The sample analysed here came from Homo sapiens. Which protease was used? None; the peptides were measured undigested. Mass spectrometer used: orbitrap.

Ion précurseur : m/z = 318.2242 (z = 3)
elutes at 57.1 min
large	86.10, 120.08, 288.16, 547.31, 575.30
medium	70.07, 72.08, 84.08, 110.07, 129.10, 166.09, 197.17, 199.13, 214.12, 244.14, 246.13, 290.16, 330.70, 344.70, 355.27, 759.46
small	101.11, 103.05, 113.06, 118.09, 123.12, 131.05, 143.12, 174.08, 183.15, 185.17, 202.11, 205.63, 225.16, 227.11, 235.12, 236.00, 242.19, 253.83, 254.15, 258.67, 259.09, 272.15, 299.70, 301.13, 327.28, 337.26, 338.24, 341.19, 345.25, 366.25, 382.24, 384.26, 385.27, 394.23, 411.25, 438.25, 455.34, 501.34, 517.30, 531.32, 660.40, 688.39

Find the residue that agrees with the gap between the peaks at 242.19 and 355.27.
The separation is 113.08, consistent with leucine or isoleucine (L/I) at residue mass 113.08.

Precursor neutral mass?
Using (m/z − 1.00728) × 3, the mass is 951.651 Da.

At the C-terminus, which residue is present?
V (valine).

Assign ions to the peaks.
y1 118.09
y3 345.25
y5 501.34
y6^2 299.70
b2 242.19
b3 355.27
b2-17 225.16
b3-18 337.26
b3-17 338.24
a1 101.11
a3 327.28
P immonium 70.07
V immonium 72.08
K-17 immonium 84.08
L/I immonium 86.10

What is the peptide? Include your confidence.
KILPGVKVV
Est. probability: 99%
Other contenders: none found

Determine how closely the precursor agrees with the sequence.
Computed m/z 318.2233, giving +2.8 ppm error.

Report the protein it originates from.
Disco-interacting protein 2 homolog B (DIP2B, Q9P265), residues 1367 to 1375.

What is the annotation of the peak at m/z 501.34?
The ion at m/z 501.34 is y5, corresponding to the last 5 residues (GVKVV), charge 1+.

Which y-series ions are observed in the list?
y1, y3, y5 and y6.